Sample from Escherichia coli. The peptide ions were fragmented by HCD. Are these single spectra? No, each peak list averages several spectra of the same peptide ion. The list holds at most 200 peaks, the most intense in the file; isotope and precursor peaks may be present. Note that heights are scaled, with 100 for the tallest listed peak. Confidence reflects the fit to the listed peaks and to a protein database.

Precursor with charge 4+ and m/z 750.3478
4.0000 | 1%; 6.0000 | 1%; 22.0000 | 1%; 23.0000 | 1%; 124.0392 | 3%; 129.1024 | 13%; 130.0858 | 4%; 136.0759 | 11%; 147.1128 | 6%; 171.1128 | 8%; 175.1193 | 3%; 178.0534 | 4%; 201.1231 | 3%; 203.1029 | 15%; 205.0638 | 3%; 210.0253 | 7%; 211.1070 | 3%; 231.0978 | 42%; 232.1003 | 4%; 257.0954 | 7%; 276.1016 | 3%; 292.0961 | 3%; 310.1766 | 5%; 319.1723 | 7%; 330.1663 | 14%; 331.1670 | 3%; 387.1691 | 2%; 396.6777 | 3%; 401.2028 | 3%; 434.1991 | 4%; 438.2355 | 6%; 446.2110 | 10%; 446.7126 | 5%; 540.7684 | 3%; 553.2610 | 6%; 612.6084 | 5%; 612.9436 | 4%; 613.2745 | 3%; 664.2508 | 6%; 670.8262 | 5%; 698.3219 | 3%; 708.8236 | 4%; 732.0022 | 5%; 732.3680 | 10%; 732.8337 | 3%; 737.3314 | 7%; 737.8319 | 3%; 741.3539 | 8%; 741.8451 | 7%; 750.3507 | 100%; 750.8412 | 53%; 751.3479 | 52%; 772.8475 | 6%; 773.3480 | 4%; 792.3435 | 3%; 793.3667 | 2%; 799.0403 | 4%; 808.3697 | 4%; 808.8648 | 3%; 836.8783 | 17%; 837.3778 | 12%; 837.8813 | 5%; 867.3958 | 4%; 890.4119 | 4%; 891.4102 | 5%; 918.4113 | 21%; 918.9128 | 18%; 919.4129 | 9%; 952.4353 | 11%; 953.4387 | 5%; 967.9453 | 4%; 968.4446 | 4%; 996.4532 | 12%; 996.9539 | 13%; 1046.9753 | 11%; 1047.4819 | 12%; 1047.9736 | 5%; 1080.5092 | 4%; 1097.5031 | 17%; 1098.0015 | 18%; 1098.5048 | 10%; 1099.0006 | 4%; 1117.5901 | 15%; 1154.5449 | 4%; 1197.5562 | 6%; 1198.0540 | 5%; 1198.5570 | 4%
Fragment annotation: 750.3507 -> p++++ | 231.0978 -> b(2) | 918.4113 -> y(18)++ | 1098.0015 -> y(22)++ isotope | 918.9128 -> y(18)++ isotope | 836.8783 -> y(17)++ | 1097.5031 -> y(22)++ | 203.1029 -> a(2) | 330.1663 -> b(3) | 996.9539 -> y(20)++ isotope | 996.4532 -> y(20)++ | 837.3778 -> y(17)++ isotope | 1047.4819 -> y(21)++ isotope | 136.0759 -> imm(Y) | 1046.9753 -> y(21)++ | 1098.5048 -> y(22)++ 2nd isotope | 446.2110 -> y(8)++ | 919.4129 -> y(18)++ 2nd isotope | 171.1128 -> int(VA) | 319.1723 -> y(3) | 737.3314 -> y(14)++ | 772.8475 -> y(15)++ | 553.2610 -> y(10)++ | 1197.5562 -> y(24)++ | 664.2508 -> y(6) | 1198.0540 -> y(24)++ isotope | 891.4102 -> y(8) | 732.0022 -> y(22)+++ | 1047.9736 -> y(21)++ 2nd isotope | 612.6084 -> y(18)+++ | 446.7126 -> y(8)++ isotope | 837.8813 -> y(17)++ 2nd isotope | 1198.5570 -> y(24)++ 2nd isotope | 434.1991 -> y(4) | 808.3697 -> y(16)++ | 773.3480 -> y(15)++ isotope | 612.9436 -> y(18)+++ isotope | 1099.0006 -> y(22)++ 3rd isotope | 890.4119 -> y(27)+++ | 232.1003 -> b(2) isotope | 968.4446 -> y(19)++ isotope | 708.8236 -> y(13)++ | 967.9453 -> y(19)++ | 396.6777 -> y(7)++ | 792.3435 -> y(7) | 175.1193 -> y(1) | 292.0961 -> int(GM[Oxidation]S) | 401.2028 -> b(4) | 737.8319 -> y(14)++ isotope | 698.3219 -> y(21)+++ | 808.8648 -> y(16)++ isotope | 276.1016 -> int(AGM[Oxidation]) | 205.0638 -> int(GM[Oxidation]) | 613.2745 -> y(18)+++ 2nd isotope | 201.1231 -> int(SL) | 331.1670 -> b(3) isotope
Best hit: TEVAGM[Oxidation]SLTTGVYGAAGHSSVDVKDDDGSR (prob. 0.99)
Molecular formula: C122H196N36O50S | Monoisotopic mass: 2997.3622 Da | Intensity explained: 68% | Bonds covered: 21 of 29